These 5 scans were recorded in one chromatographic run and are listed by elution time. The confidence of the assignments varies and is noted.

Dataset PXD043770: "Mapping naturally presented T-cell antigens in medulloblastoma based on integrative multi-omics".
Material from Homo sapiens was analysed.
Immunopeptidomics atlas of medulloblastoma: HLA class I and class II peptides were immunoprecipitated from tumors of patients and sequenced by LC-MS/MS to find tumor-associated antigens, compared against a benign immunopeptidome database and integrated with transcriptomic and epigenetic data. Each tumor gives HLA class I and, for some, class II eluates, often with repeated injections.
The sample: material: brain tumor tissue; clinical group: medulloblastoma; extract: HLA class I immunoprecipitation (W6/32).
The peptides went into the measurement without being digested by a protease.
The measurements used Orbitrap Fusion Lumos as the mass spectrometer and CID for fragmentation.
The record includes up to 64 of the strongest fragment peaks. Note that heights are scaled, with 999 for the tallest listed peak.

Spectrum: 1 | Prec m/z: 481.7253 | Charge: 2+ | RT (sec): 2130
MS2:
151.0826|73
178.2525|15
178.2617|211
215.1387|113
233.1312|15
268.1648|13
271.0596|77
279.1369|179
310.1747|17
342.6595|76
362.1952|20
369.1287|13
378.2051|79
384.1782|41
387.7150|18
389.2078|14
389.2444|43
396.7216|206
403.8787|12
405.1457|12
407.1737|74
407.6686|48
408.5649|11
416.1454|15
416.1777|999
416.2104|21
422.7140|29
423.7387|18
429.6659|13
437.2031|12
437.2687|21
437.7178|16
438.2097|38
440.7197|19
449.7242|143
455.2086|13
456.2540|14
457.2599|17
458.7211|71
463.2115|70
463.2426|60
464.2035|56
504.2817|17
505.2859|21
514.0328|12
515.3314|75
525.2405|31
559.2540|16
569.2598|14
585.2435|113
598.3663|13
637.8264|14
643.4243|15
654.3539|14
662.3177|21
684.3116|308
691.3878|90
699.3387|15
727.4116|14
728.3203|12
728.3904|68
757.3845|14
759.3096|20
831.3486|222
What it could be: {"(pyro)-QMDRAVM(ox)L": 0.45, "something else": 0.55}
Observed mass: 961.436 Da
Annotated peaks: y2 279.14; y3 378.21; b5 585.24; b6 684.31; b6++ 342.66; b7 831.35; b7++ 416.18; y2-CH4SO 215.14; b7-H2O++ 407.17; b7-NH3++ 407.67; precursor-CH4SO++ 449.72

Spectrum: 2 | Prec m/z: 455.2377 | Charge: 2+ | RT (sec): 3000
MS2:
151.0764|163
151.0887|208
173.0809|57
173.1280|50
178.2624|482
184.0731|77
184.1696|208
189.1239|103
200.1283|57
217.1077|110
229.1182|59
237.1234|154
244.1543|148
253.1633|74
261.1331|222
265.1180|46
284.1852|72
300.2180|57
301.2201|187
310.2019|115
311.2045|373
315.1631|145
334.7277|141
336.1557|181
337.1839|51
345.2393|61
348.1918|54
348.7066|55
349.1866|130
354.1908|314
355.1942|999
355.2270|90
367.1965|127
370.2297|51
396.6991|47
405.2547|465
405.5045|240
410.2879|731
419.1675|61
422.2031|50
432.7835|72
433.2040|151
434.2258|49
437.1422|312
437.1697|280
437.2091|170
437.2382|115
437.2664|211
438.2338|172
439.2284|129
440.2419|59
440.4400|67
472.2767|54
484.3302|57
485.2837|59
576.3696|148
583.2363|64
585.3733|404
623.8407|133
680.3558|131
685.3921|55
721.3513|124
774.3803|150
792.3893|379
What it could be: unassigned
Observed mass: 908.461 Da

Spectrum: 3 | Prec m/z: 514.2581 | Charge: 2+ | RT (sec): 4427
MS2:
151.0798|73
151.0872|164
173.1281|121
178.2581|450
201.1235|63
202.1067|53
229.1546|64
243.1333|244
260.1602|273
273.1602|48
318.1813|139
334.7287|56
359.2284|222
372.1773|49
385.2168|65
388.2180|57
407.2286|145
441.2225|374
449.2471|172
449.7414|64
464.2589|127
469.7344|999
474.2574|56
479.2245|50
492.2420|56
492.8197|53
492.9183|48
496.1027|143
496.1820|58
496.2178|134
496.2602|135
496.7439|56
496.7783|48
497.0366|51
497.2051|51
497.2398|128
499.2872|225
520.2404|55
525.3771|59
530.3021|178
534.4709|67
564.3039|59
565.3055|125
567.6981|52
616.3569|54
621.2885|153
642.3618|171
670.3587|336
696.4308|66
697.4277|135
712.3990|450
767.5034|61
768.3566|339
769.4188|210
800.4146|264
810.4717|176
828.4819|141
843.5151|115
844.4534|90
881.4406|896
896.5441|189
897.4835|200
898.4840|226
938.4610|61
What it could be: {"QEYVTFLGA": 0.90}
Chemical formula: C48H70N10O15
Backbone bonds with an ion: 5 of 8
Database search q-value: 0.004
Protein: Protein S100-A6 (S100A6, P06703)
Location: 71-79
Observed mass: 1026.502 Da
Annotated peaks: y3 260.16; y4 407.23; b4 520.24; b5 621.29; b6 768.36; b7 881.44; b8 938.46; a4 492.24

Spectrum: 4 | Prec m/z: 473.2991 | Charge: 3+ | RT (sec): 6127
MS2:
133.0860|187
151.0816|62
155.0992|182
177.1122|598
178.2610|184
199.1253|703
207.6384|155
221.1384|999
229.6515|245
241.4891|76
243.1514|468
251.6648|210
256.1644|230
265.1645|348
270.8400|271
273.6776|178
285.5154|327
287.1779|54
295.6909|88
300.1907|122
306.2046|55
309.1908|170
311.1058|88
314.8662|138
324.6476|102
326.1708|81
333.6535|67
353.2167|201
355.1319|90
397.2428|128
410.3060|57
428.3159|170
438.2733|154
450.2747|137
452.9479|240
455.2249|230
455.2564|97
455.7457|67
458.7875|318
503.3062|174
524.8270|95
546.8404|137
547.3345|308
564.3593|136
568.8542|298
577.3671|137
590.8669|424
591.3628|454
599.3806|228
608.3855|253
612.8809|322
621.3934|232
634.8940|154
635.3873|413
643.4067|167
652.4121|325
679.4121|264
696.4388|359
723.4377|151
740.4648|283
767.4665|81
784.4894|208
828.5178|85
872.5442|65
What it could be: no confident match
Observed mass: 1416.875 Da

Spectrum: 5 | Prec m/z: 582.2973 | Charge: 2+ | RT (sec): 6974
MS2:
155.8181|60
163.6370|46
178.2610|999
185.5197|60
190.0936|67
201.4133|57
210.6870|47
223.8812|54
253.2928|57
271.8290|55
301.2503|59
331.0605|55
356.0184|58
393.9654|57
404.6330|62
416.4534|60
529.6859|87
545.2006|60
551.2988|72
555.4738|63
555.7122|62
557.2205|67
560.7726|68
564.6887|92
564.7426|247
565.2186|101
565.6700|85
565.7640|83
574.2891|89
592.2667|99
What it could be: unknown
Observed mass: 1162.580 Da